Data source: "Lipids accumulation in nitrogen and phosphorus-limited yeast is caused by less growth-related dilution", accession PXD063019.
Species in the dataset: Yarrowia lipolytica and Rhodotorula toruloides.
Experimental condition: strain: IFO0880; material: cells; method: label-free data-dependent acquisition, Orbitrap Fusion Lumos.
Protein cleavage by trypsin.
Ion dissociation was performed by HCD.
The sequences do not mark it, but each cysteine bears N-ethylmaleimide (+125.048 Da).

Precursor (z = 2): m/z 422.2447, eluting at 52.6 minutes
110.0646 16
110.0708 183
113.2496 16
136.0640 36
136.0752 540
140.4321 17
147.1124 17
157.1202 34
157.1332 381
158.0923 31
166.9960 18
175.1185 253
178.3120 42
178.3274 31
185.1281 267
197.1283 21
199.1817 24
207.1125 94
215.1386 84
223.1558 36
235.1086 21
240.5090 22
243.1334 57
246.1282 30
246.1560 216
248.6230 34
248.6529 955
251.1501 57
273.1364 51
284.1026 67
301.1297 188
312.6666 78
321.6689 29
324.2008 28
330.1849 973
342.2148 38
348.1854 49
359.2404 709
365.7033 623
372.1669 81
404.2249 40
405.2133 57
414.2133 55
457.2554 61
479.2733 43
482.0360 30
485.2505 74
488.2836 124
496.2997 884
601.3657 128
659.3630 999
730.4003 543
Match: LAYHLAR [99%]
Modifications: none; Chemical formula: C39H62N12O9; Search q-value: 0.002; Termini: one end was not made by the enzyme
Peak labels: 110.0708 = H immonium, 136.0752 = Y immonium, 157.1332 = a2, 158.0923 = y1-NH3, 175.1185 = y1, 185.1281 = b2, 207.1125 = AY-CO internal, 223.1558 = HL-CO internal, 235.1086 = AY internal, 246.1560 = y2, 248.6529 = y4++, 251.1501 = HL internal, 273.1364 = YH-CO internal, 301.1297 = YH internal, 321.6689 = y5-NH3++, 330.1849 = y5++, 342.2148 = y3-NH3, 359.2404 = y3, 365.7033 = y6++, 372.1669 = AYH internal, 414.2133 = YHL internal, 457.2554 = a4, 479.2733 = y4-NH3, 485.2505 = b4, 496.2997 = y4, 659.3630 = y5, 730.4003 = y6